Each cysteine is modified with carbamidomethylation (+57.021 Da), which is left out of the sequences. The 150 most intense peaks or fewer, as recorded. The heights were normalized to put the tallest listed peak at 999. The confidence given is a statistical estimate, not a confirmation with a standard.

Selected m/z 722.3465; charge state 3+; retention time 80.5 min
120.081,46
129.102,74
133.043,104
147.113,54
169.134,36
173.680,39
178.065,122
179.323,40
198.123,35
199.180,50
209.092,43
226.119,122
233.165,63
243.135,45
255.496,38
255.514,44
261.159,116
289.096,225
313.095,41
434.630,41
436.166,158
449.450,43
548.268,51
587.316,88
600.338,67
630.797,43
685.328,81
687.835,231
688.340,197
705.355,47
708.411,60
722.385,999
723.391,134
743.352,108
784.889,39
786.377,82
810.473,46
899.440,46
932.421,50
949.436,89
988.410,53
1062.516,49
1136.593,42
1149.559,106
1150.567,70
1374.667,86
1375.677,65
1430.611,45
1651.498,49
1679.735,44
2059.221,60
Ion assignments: y1 +K (147.113); y5 (548.268); y6 +H (685.328); y7 +T (786.377); y8 +Y (949.436); y9 +L (1062.516); y10 +S (1149.559); y12 +PQ (1374.667); y12++ (687.835); b2 +CQ (289.096); b3 +F (436.166); y1-H2O (129.102); y8-NH3 (932.421); y11-NH3++ (630.797); y13-H2O++ (743.352); a1 (133.043); int. PQ-CO (198.123); int. PQ (226.119); int. FI-CO (233.165); int. IE (243.135); int. FI (261.159); immonium F (120.081); y12++ iso1 (688.340); y10 iso1 (1150.567); y12 iso1 (1375.677)
Candidate peptides:
1) CQFIIEPQSLYTHAENSK	near certain, 99%
PTMs: only the fixed ones
Formula: C95H145N25O31S
Calculated mass: 2164.0259 Da
Matched intensity: 50%
Bond coverage: 10 of 17
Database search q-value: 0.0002
Source protein: Zinc finger protein 91-like isoform X1 (LOC113493552, A0A7E5VGE1)
Stretches of unproven order: C1-Q2, I4-E6, P7-Q8, A14-S17

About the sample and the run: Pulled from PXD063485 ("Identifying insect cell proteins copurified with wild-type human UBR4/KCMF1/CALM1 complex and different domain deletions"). Sample: Trichoplusia ni. Recorded for this sample: strain: High Five cells; material: purified recombinant human UBR4/KCMF1/CALM1 complex with copurified insect proteins; extract: HisTrap affinity and size-exclusion purification. Peptides were produced with trypsin as the protease. Spectra were acquired by HCD fragmentation; the instrument was Orbitrap Exploris 480.